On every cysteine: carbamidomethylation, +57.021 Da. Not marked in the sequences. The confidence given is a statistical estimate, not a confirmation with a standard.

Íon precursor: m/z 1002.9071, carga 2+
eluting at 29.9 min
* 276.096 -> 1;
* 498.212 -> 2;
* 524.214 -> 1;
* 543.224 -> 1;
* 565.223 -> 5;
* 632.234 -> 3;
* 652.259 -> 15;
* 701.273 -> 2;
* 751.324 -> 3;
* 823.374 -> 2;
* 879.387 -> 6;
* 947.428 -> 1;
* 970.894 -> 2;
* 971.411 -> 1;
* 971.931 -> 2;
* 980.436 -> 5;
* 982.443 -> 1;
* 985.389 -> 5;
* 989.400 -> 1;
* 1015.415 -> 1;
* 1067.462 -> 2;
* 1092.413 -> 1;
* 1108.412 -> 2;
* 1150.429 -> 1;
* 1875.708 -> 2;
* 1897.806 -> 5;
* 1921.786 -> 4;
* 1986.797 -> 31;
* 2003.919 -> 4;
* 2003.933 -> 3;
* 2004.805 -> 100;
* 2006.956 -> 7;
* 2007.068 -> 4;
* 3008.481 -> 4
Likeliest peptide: QM(ox)LCTCQSTGAVSCEEK
Est. probability: 90%
Chemical formula: C76H129N23O32S4; Matched intensity: 60%; Backbone bonds with an ion: 6 of 16; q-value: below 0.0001; Protein: Fibronectin (LOC100380696, A0ABM3D8R4); Order not shown by the fragments: Q1-Q7, G10-A11, C14-K17
Fragment ions:
565.223,y4
652.259,y5
751.324,y6
879.387,y8
980.436,y9
1067.462,y10
1108.412,b9-H2O
2004.805,precursor

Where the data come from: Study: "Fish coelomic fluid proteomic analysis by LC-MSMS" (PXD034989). The proteins underwent trypsin digestion. Spectra from timsTOF Pro.